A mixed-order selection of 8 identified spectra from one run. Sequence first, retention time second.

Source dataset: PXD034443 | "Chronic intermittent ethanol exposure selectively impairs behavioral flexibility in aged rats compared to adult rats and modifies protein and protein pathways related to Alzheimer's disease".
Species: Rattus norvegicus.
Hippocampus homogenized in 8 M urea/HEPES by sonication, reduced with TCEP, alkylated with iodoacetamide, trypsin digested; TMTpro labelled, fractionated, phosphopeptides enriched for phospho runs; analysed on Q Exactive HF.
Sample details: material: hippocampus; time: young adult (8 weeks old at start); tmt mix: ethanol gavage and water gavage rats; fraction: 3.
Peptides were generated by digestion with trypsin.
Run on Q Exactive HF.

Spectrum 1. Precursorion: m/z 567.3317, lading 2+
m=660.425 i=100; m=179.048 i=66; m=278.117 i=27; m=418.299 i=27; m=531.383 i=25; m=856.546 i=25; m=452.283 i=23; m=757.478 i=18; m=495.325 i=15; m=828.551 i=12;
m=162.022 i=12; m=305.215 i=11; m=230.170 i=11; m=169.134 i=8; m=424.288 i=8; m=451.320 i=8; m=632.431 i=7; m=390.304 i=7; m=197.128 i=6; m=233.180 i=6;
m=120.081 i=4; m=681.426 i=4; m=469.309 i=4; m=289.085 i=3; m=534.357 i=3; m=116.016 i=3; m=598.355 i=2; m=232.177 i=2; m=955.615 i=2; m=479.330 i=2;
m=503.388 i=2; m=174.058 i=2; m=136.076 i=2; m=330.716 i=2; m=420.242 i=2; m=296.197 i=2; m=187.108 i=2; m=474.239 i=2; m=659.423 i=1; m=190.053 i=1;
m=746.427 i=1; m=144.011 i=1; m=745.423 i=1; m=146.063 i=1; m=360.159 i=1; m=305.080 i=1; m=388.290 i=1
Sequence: [+304.2071]-LLEPVVC[+57.0215] - very strong
Labelled peaks:
| m/z | ion |
|---|---|
| 169.134 | internal PV-CO |
| 179.048 | y1 |
| 197.128 | internal PV |
| 278.117 | y2 |
| 296.197 | internal PVV |
| 305.215 | tag ion |
| 390.304 | a1 |
| 418.299 | b1 |
| 474.239 | y4 |
| 503.388 | a2 |
| 531.383 | b2 |
| 632.431 | a3 |
| 660.425 | b3 |
| 757.478 | b4 |
| 828.551 | a5 |
| 856.546 | b5 |
| 955.615 | b6 |
RT (min): 98.8

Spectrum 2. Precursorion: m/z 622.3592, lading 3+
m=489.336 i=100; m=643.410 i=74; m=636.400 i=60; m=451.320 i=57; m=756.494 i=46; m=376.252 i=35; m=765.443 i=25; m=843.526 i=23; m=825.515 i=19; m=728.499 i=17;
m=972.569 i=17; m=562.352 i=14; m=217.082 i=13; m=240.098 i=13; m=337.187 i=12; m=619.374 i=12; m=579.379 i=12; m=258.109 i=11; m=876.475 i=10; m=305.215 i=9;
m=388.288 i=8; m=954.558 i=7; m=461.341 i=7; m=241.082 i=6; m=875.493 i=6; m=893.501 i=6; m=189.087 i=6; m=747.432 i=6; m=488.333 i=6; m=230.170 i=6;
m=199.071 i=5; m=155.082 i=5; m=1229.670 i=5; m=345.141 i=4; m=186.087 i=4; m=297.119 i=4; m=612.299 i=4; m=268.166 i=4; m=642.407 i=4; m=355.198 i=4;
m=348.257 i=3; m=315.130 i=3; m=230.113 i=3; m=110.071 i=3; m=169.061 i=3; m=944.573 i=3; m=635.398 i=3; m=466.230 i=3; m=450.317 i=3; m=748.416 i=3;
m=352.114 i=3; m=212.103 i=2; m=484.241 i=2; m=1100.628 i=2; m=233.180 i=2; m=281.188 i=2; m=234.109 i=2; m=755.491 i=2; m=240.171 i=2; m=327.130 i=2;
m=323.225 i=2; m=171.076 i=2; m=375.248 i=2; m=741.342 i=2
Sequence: [+304.2071]-ALPGLSEQEGQK[+304.2071] - very strong
Labelled peaks:
| m/z | ion |
|---|---|
| 155.082 | internal PG |
| 186.087 | internal GQ |
| 189.087 | internal SE-CO |
| 199.071 | internal SE-H2O |
| 217.082 | internal SE |
| 230.113 | internal EQ-CO |
| 240.098 | internal EQ-H2O |
| 258.109 | internal EQ |
| 268.166 | internal LPG |
| 297.119 | internal QEG-H2O |
| 305.215 | tag ion |
| 315.130 | internal QEG |
| 327.130 | internal SEQ-H2O |
| 345.141 | internal SEQ |
| 348.257 | a1 |
| 355.198 | internal PGLS |
| 376.252 | b1 |
| 451.320 | y1 |
| 461.341 | a2 |
| 484.241 | internal PGLSE |
| 489.336 | b2 |
| 562.352 | y2-NH3 |
| 579.379 | y2 |
| 612.299 | internal PGLSEQ |
| 619.374 | y3-NH3 |
| 636.400 | y3 |
| 643.410 | b4 |
| 728.499 | a5 |
| 747.432 | y4-H2O |
| 748.416 | y4-NH3 |
| 756.494 | b5 |
| 765.443 | y4 |
| 825.515 | b6-H2O |
| 843.526 | b6 |
| 875.493 | y5-H2O |
| 876.475 | y5-NH3 |
| 893.501 | y5 |
| 944.573 | a7 |
| 954.558 | b7-H2O |
| 972.569 | b7 |
| 1100.628 | b8 |
| 1229.670 | b9 |
RT (min): 68.7

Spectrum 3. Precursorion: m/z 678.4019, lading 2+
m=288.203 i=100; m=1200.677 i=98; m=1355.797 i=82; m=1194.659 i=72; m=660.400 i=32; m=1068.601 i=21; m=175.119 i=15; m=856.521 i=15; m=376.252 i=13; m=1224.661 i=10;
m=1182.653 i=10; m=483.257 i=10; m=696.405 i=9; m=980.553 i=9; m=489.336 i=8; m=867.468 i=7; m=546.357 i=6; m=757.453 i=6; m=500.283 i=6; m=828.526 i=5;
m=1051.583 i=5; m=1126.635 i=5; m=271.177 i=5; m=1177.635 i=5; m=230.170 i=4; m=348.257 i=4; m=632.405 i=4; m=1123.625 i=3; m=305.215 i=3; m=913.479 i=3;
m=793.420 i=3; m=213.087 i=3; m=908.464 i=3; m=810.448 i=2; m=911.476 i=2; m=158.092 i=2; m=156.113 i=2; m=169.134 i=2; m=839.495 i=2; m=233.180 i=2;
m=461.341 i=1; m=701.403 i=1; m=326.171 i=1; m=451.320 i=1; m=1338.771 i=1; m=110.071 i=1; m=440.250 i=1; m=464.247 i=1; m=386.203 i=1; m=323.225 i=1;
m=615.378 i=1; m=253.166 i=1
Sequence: [+304.2071]-ALGNPVPDIR - very strong
Labelled peaks:
| m/z | ion |
|---|---|
| 158.092 | y1-NH3 |
| 175.119 | y1 |
| 213.087 | internal PD |
| 271.177 | y2-NH3 |
| 288.203 | y2 |
| 305.215 | tag ion |
| 326.171 | internal PDI |
| 348.257 | a1 |
| 376.252 | b1 |
| 386.203 | y3-NH3 |
| 461.341 | a2 |
| 483.257 | y4-NH3 |
| 489.336 | b2 |
| 500.283 | y4 |
| 546.357 | b3 |
| 632.405 | a4 |
| 660.400 | b4 |
| 696.405 | y6 |
| 757.453 | b5 |
| 793.420 | y7-NH3 |
| 810.448 | y7 |
| 828.526 | a6 |
| 839.495 | b6-NH3 |
| 856.521 | b6 |
| 867.468 | y8 |
| 980.553 | y9 |
| 1051.583 | b8-NH3 |
| 1068.601 | b8 |
| 1355.797 | parent |
RT (min): 70.1

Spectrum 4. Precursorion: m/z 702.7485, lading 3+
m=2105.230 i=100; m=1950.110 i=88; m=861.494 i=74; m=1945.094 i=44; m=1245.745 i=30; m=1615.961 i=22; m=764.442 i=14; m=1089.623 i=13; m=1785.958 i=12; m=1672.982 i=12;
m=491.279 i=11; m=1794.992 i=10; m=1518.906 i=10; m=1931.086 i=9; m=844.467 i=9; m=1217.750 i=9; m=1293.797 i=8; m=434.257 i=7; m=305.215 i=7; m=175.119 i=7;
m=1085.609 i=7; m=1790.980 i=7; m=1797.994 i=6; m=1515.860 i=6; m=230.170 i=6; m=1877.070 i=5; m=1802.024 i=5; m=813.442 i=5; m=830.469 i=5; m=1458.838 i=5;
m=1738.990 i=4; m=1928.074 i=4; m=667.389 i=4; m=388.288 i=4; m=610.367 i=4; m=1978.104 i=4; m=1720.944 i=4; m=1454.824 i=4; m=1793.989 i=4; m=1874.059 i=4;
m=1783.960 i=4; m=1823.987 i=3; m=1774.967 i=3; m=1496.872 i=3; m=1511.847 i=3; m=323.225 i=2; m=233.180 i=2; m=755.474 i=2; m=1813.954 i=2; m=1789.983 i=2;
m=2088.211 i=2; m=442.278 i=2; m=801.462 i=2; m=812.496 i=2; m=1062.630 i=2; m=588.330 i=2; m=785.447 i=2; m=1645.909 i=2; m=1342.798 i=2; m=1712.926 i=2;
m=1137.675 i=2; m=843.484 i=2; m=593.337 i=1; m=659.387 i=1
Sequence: [+304.2071]-Q[+0.9840]GPPQK[+304.2071]PPGPAGPIR - very strong
Labelled peaks:
| m/z | ion |
|---|---|
| 175.119 | y1 |
| 305.215 | tag ion |
| 434.257 | b1 |
| 442.278 | y4 |
| 491.279 | b2 |
| 588.330 | b3 |
| 593.337 | y6-NH3 |
| 610.367 | y6 |
| 667.389 | y7 |
| 755.474 | internal PPQK[+304.2071] |
| 764.442 | y8 |
| 785.447 | a5 |
| 813.442 | b5 |
| 844.467 | y9-NH3 |
| 861.494 | y9 |
| 1217.750 | a6 |
| 1245.745 | b6 |
| 1293.797 | y10 |
| 1342.798 | b7 |
| 1496.872 | b9 |
| 1518.906 | y12 |
| 1615.961 | y13 |
| 1672.982 | y14 |
| 1802.024 | b13-NH3 |
RT (min): 51.4

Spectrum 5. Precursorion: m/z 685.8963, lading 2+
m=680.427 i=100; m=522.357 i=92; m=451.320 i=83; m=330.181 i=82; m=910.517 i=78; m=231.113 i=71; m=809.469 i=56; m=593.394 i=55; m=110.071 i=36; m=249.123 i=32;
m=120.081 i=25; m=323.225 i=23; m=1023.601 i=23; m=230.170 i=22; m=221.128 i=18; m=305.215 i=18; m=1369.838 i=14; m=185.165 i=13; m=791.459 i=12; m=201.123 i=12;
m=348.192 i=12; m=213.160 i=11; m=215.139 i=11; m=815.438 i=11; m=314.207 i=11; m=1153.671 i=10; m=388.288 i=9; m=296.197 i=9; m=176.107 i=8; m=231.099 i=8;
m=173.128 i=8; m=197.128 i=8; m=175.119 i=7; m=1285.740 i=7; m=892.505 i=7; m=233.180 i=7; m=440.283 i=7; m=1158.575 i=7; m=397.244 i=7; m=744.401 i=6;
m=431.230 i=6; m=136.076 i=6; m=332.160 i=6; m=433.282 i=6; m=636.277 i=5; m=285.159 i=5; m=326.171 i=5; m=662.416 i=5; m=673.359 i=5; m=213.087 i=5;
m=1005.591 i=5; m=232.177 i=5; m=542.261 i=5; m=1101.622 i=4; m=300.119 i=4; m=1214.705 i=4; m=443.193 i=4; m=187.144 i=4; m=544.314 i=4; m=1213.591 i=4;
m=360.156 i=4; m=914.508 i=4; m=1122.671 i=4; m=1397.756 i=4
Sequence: FTVLTESAAK[+304.2071] - very strong
Labelled peaks:
| m/z | ion |
|---|---|
| 120.081 | F immonium |
| 173.128 | internal TV-CO |
| 185.165 | internal VL-CO |
| 187.144 | internal LT-CO |
| 197.128 | internal LT-H2O |
| 201.123 | internal TV |
| 213.087 | internal TE-H2O |
| 213.160 | internal VL |
| 215.139 | internal LT |
| 221.128 | a2 |
| 231.099 | internal TE |
| 231.113 | b2-H2O |
| 249.123 | b2 |
| 296.197 | internal TVL-H2O |
| 305.215 | tag ion |
| 314.207 | internal TVL |
| 330.181 | b3-H2O |
| 348.192 | b3 |
| 451.320 | y1 |
| 522.357 | y2 |
| 544.314 | b5-H2O |
| 593.394 | y3 |
| 662.416 | y4-H2O |
| 673.359 | b6-H2O |
| 680.427 | y4 |
| 791.459 | y5-H2O |
| 809.469 | y5 |
| 892.505 | y6-H2O |
| 910.517 | y6 |
| 1005.591 | y7-H2O |
| 1023.601 | y7 |
| 1122.671 | y8 |
RT (min): 61.5

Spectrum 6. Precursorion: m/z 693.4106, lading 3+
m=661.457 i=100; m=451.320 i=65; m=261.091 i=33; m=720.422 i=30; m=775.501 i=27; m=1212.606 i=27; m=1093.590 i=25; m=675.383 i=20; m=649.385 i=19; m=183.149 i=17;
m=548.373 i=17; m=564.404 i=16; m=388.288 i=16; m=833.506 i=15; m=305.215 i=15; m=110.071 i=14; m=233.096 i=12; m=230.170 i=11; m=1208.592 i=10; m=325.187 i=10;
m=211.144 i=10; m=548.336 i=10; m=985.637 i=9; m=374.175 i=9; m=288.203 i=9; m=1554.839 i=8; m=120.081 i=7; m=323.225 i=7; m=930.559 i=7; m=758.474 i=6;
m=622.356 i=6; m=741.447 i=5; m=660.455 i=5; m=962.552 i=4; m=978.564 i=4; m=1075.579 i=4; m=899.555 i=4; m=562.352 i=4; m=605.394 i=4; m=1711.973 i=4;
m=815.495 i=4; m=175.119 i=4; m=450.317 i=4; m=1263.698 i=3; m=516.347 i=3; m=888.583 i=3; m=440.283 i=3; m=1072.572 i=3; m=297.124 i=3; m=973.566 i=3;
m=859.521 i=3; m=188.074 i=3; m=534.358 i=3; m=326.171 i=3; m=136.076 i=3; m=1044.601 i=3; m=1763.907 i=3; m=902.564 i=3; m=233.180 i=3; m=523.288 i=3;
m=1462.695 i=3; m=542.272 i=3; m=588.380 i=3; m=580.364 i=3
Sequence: MEIATK[+304.2071]DPLNPIK[+304.2071] - very strong
Labelled peaks:
| m/z | ion |
|---|---|
| 183.149 | internal PL-CO |
| 211.144 | internal PL |
| 233.096 | a2 |
| 261.091 | b2 |
| 305.215 | tag ion |
| 325.187 | internal PLN |
| 326.171 | internal DPL |
| 374.175 | b3 |
| 451.320 | y1 |
| 516.347 | internal TK[+304.2071]-H2O |
| 534.358 | internal TK[+304.2071] |
| 548.336 | internal K[+304.2071]D |
| 564.404 | y2 |
| 605.394 | internal ATK[+304.2071] |
| 649.385 | internal TK[+304.2071]D |
| 661.457 | y3 |
| 720.422 | internal ATK[+304.2071]D |
| 758.474 | y4-NH3 |
| 775.501 | y4 |
| 888.583 | y5 |
| 978.564 | b6 |
| 985.637 | y6 |
| 1075.579 | b7-H2O |
| 1093.590 | b7 |
RT (min): 74.2

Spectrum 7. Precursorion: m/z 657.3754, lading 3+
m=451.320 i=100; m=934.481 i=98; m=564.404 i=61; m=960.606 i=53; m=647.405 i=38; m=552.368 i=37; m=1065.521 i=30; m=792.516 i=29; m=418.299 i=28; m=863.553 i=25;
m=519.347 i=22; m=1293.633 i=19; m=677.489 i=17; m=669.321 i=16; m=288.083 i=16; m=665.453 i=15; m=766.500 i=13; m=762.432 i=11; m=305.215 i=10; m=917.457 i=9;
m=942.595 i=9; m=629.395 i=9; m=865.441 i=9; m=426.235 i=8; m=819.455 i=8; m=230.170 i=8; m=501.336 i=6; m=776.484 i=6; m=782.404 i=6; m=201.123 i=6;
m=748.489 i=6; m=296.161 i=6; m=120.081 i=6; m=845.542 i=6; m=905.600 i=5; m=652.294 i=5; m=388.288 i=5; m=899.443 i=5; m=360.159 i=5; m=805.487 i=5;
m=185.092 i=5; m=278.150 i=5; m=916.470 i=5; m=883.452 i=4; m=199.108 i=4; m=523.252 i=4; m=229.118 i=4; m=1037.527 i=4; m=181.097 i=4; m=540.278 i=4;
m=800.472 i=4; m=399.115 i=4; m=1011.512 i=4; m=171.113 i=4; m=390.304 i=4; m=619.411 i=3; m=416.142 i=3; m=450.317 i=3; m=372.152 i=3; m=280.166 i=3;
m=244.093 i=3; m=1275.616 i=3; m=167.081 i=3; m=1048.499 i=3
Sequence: [+304.2071]-LTQN[+0.9840]GDMLDLLK[+304.2071] - very strong
Labelled peaks:
| m/z | ion |
|---|---|
| 201.123 | internal LD-CO |
| 229.118 | internal LD |
| 244.093 | internal QN[+0.9840] |
| 288.083 | internal N[+0.9840]GD |
| 305.215 | tag ion |
| 360.159 | internal DML |
| 390.304 | a1 |
| 416.142 | internal QN[+0.9840]GD |
| 418.299 | b1 |
| 451.320 | y1 |
| 501.336 | b2-H2O |
| 519.347 | b2 |
| 564.404 | y2 |
| 619.411 | a3 |
| 629.395 | b3-H2O |
| 647.405 | b3 |
| 677.489 | y3 |
| 762.432 | b4 |
| 792.516 | y4 |
| 819.455 | b5 |
| 905.600 | y5 |
| 916.470 | b6-H2O |
| 917.457 | b6-NH3 |
| 934.481 | b6 |
| 1037.527 | a7 |
| 1048.499 | b7-NH3 |
| 1065.521 | b7 |
| 1275.616 | b9-H2O |
| 1293.633 | b9 |
RT (min): 103.1

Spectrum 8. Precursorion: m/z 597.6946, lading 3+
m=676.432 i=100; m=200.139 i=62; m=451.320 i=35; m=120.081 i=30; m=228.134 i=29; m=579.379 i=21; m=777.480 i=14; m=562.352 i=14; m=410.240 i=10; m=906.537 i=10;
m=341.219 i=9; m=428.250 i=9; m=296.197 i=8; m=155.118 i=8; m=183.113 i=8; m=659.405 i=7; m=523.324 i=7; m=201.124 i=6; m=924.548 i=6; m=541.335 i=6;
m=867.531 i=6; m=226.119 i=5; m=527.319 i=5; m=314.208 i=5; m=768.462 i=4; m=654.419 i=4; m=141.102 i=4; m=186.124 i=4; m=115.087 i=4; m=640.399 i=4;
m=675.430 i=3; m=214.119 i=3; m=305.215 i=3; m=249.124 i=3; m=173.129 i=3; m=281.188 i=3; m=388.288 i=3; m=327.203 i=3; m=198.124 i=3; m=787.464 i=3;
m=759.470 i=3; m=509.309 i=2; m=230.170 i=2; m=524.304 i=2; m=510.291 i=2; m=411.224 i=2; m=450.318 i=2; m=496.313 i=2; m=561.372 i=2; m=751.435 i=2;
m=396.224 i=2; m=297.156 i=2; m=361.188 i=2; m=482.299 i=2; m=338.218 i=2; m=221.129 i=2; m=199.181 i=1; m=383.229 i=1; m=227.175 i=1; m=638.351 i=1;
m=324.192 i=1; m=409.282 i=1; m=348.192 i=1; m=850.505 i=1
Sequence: NIISLLNVFTPQK[+304.2071] - very strong
Labelled peaks:
| m/z | ion |
|---|---|
| 120.081 | F immonium |
| 173.129 | internal IS-CO |
| 183.113 | internal IS-H2O |
| 186.124 | internal NV-CO |
| 198.124 | internal PQ-CO |
| 199.181 | internal II-CO |
| 200.139 | a2 |
| 201.124 | internal IS |
| 214.119 | internal NV |
| 221.129 | internal FT-CO |
| 226.119 | internal PQ |
| 227.175 | internal II |
| 228.134 | b2 |
| 249.124 | internal FT |
| 296.197 | internal IIS-H2O |
| 305.215 | tag ion |
| 314.208 | internal IIS |
| 324.192 | b3-NH3 |
| 327.203 | internal LNV |
| 341.219 | b3 |
| 348.192 | internal VFT |
| 361.188 | internal NVF |
| 410.240 | b4-H2O |
| 411.224 | b4-NH3 |
| 428.250 | b4 |
| 451.320 | y1 |
| 523.324 | b5-H2O |
| 524.304 | b5-NH3 |
| 541.335 | b5 |
| 561.372 | y2-H2O |
| 562.352 | y2-NH3 |
| 579.379 | y2 |
| 654.419 | b6 |
| 659.405 | y3-NH3 |
| 676.432 | y3 |
| 751.435 | b7-NH3 |
| 759.470 | y4-H2O |
| 768.462 | b7 |
| 777.480 | y4 |
| 850.505 | b8-NH3 |
| 867.531 | b8 |
| 906.537 | y5-H2O |
| 924.548 | y5 |
RT (min): 106.2